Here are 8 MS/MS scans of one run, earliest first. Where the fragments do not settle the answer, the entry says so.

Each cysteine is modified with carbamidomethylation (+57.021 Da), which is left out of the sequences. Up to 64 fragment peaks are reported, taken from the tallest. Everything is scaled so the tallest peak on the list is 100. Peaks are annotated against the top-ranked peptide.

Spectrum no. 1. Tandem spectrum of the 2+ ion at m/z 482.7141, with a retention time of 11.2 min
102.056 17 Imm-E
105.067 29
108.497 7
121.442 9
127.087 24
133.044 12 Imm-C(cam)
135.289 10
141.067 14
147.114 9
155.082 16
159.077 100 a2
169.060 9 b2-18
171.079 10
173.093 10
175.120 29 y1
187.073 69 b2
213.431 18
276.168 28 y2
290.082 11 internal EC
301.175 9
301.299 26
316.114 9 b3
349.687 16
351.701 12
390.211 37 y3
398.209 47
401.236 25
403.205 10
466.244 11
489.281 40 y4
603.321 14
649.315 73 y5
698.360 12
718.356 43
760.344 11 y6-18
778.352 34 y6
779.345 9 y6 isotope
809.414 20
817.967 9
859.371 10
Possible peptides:
1. DAECVNTR [99%]
Calculated mass: 963.4080 Da; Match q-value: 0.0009; Organism: Homo sapiens

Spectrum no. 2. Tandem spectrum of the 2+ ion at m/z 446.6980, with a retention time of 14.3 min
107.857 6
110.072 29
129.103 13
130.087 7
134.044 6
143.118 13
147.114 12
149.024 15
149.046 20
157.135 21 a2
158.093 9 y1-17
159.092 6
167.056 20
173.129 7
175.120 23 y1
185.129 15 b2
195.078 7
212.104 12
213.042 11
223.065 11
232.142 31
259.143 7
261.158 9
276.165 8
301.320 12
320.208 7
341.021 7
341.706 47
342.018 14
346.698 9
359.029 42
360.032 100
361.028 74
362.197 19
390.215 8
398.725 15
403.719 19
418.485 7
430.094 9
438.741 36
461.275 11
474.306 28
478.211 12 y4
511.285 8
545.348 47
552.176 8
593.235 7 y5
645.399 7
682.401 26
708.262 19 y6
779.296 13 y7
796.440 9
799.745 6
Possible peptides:
1. LADDGMDR [90%]
Calculated mass: 891.3756 Da; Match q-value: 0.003; Organism: Homo sapiens

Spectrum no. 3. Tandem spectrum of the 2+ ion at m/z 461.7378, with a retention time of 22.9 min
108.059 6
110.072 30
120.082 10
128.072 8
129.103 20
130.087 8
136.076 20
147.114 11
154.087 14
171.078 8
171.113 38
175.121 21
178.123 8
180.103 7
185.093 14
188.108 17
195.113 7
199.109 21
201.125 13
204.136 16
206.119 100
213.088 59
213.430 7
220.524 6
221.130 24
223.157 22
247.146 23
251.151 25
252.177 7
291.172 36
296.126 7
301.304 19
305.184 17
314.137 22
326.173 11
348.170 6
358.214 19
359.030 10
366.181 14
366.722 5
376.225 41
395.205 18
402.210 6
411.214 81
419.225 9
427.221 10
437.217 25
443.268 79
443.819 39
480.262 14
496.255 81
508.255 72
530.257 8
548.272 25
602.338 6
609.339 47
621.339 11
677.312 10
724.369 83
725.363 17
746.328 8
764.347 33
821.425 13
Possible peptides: not identified
Seems to contain ions of: HIDAALSEENTGK, charge 3, m/z 462.23; its peaks: y1 = 147.114, y2 = 204.136, b2 = 251.151, y3 = 305.184, b3 = 366.181, y4 = 419.225, b4 = 437.217, b5 = 508.255, y5 = 548.272, b6 = 621.339, y6 = 677.312, y7 = 764.347

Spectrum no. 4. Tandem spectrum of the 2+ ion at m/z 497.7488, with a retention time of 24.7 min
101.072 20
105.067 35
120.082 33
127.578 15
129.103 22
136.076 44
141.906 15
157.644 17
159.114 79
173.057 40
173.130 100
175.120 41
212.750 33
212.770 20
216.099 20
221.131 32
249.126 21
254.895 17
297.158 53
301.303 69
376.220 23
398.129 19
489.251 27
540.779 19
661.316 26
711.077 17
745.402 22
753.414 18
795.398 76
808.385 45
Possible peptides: unidentified

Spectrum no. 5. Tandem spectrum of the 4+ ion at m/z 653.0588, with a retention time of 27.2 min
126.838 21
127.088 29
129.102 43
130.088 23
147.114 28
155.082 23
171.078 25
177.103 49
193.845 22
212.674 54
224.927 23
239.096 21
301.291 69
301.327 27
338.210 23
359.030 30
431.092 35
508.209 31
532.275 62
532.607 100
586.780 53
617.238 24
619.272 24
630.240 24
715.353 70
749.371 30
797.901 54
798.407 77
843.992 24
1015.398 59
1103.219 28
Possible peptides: no confident match

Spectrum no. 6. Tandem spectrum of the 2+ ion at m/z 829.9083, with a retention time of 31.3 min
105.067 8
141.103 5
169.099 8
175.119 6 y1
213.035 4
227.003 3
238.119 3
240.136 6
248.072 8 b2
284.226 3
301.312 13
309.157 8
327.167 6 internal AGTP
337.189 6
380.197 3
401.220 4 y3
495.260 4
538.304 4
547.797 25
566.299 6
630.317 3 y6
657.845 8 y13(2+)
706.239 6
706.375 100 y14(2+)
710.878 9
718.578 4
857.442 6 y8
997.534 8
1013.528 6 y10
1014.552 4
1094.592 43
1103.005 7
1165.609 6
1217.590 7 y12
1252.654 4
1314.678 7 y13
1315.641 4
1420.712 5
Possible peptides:
1. SCPPGFGVVQAGTPER [99%]
Calculated mass: 1657.7882 Da; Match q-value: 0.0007; Organism: Homo sapiens

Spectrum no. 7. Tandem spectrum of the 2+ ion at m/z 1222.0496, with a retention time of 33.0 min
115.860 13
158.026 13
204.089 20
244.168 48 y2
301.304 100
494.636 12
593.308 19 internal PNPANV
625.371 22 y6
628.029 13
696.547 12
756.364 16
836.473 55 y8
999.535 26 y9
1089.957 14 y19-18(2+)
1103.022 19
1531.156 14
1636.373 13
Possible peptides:
1. VFCNM(+15.99)ETGETCVYPNPANVPK [60%]

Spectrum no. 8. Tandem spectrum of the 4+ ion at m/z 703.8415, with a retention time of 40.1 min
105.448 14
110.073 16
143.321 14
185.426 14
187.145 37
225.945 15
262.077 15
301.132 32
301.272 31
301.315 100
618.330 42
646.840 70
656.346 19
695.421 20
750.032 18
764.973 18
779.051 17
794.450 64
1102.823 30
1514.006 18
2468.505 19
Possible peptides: unknown

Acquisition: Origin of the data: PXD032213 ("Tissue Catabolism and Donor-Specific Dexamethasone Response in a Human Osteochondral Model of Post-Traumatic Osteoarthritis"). The sample material stems from Homo sapiens. Sample details: material: explant culture medium; clinical group: normal (Collins grade 0-1); treatment: no treatment; time: pooled medium days 3-21; medium: low-glucose phenol red-free DMEM. Digested with trypsin. Fragmentation: HCD; instrument: Q Exactive HF-X.